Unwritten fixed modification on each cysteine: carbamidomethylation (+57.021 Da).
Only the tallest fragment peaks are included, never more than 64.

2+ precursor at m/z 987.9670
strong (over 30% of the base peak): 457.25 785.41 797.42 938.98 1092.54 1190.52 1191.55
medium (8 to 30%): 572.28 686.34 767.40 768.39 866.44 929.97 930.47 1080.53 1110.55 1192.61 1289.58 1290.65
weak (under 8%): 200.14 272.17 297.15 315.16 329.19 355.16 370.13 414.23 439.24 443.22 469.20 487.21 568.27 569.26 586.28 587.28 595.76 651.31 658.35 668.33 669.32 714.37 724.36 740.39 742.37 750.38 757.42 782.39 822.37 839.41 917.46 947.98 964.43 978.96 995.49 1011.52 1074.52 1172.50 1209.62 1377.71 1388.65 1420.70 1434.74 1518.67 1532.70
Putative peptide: AKDQGSVVPES[Phospho]PKDQGPR
Reliability: confident, 99%
PTMs: phosphorylation on S11 | Chemical formula: C79H132N25O32P | Theoretical neutral mass: 1973.9208 Da | Precursor mass error: -0.7 ppm | Bond coverage: 11 of 17 | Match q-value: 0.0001 | Measured neutral mass: 1973.919 Da | Residues whose order the peaks leave open: A1-D3, G5-S6, P9-E10, P12-K13, P17-R18
Marked peaks:
y2 272.17
b3-H2O 297.15
b3 315.16
y3 329.19
y4-H2O 439.24
y4 457.25
b6-H2O 569.26
y5 572.28
b6 587.28
y10++ 595.76
a7 658.35
b7-H2O 668.33
b7-NH3 669.32
b7 686.34
a8 757.42
b8-H2O 767.40
b8-NH3 768.39
b8 785.41
y7 797.42
y15-NH3++ 822.37
y16-H3PO4++ 839.41
y8-H3PO4 866.44
p-H3PO4++ 938.98
y8 964.43
p-H2O++ 978.96
y9-H3PO4 995.49
b11-H3PO4 1080.53
y10-H3PO4 1092.54
y10-H2O 1172.50
y10 1190.52
y11 1289.58
y13-H3PO4 1377.71
y12 1388.65
b14-H3PO4 1420.70
y14-H3PO4 1434.74
b14 1518.67
y14 1532.70

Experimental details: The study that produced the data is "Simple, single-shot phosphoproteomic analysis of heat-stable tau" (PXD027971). Species listed for the study: Macaca mulatta and Rattus norvegicus. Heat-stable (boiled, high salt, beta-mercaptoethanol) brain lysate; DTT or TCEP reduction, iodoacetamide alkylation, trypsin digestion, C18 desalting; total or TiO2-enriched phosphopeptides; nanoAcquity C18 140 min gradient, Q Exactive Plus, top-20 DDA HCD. Experimental condition: material: dorsolateral prefrontal cortex; time: 28.6 years of age; age group: aged; extract: heat-stable fraction, TiO2 phosphopeptide enrichment. Peptides were produced with trypsin as the protease.